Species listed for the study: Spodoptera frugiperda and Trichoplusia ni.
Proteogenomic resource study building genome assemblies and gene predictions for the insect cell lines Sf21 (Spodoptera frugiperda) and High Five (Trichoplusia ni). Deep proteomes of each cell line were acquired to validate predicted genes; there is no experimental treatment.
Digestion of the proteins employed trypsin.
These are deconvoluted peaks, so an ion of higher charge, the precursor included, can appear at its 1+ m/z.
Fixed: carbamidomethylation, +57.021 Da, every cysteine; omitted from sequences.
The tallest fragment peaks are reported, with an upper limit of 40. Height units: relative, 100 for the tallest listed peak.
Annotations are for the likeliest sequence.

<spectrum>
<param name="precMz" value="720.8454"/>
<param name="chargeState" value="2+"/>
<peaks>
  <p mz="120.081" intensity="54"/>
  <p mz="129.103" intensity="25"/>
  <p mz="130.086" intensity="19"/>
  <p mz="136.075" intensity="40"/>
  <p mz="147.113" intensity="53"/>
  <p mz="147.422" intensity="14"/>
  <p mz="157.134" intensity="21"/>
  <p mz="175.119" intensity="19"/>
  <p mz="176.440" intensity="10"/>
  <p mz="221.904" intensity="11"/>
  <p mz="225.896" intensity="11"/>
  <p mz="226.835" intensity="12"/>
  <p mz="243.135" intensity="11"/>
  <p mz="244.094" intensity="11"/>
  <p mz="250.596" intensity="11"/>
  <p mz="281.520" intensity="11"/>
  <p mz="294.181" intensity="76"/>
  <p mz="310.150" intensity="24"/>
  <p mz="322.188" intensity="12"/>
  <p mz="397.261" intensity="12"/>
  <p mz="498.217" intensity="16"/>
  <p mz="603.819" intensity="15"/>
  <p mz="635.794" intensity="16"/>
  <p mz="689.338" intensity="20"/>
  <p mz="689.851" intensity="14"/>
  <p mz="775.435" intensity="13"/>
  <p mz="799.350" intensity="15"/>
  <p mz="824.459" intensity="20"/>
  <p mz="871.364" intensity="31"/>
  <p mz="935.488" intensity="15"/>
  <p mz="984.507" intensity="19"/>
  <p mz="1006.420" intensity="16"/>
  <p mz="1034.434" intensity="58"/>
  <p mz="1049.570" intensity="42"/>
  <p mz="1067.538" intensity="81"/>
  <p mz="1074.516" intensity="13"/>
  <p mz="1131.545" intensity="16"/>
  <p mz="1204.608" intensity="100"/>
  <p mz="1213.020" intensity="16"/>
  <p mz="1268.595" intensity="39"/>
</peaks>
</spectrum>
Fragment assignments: {"147.113": "y(1)", "294.181": "y(2)", "984.507": "y(8)", "1131.545": "y(9)", "1268.595": "y(10)", "310.150": "b(3)", "871.364": "b(8)", "1034.434": "b(9)", "129.103": "y(1)-H2O", "130.086": "y(1)-NH3", "1067.538": "y(9)-CH4SO", "1204.608": "y(10)-CH4SO", "243.135": "internal EL", "120.081": "imm F", "136.075": "imm Y"}
ID: ATHM(ox)DELGYLFK, very strong
Mods: oxidation on M4
Chemical formula: C65H97N15O20S
Theoretical neutral mass: 1439.6755 Da
Mass error: +0.5 ppm
Bonds covered: 7 of 11
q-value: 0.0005
Measured neutral mass: 1439.676 Da
Residues whose order the peaks leave open: A1-T2, D5-G8